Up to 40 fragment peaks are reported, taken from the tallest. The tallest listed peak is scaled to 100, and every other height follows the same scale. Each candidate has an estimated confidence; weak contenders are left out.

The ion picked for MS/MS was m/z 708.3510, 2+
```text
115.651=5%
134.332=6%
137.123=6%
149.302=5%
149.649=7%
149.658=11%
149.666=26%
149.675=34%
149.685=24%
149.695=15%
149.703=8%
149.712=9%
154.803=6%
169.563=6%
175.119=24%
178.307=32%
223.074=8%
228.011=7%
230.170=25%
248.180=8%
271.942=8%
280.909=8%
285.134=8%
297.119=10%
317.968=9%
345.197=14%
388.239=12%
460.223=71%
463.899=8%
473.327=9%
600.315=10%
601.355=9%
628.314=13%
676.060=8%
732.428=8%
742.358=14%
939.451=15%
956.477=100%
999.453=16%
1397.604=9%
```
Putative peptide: [+229.1629]-DDPANQEIER
Match probability: 99%
Modifications: a TMT 6/10/11-plex tag on the N-terminus
Elemental formula: C55[13C]4H95N16[15N]O23
Monoisotopic mass: 1414.6891 Da
Mass error: -1.2 ppm
Explained intensity: 48%
Backbone bonds with an ion: 6 of 9
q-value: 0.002
Protein: Aconitate hydratase, mitochondrial (Aco2, Q99KI0)
Location: 75-84
Species: Mus musculus
Peptide ends: one end was not made by the enzyme
Order not shown by the fragments: P3-A4, Q6-E7, I8-E9
Peak assignments: y8 at 956.477 | b2 at 460.223 | whole tag at 230.170 | y1 at 175.119 | b7 at 999.453 | y8-17 at 939.451 | b1 at 345.197 | b5 at 742.358 | b4 at 628.314 | a4 at 600.315

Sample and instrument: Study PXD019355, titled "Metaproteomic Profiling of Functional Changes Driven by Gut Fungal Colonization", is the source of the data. Source organism: Mus musculus. Conditions of this sample: material: jejunal tissue. Digest: trypsin. Instrument: Orbitrap Fusion Lumos (fragmentation by HCD).